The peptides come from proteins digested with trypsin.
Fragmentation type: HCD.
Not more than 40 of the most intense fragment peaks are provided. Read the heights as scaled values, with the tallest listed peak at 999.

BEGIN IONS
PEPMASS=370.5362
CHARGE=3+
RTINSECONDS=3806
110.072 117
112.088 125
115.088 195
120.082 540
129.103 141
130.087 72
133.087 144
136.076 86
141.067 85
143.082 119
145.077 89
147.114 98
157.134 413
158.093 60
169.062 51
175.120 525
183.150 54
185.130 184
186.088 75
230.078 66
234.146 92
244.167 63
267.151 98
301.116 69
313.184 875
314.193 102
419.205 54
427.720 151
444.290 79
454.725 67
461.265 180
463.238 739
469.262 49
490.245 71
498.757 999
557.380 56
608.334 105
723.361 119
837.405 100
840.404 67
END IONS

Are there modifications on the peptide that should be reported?
No, there is none to report.

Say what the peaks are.
175.12  y1+
313.18  y4++
427.72  y6++
463.24  y7++
498.76  y8++
185.13  b2+
158.09  y1-NH3+
314.19  y2-NH3+
461.27  y3-NH3+
608.33  y4-NH3+
723.36  y5-NH3+
837.41  y6-NH3+
419.21  y6-NH3++
454.73  y7-NH3++
490.25  y8-NH3++
157.13  a2+
115.09  int. AA-CO
143.08  int. AA
186.09  int. AN
230.08  int. ND
301.12  int. AND
112.09  imm R-NH3
120.08  imm F

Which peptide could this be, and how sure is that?
LAANDFFRR - 99%

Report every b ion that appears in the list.
b2.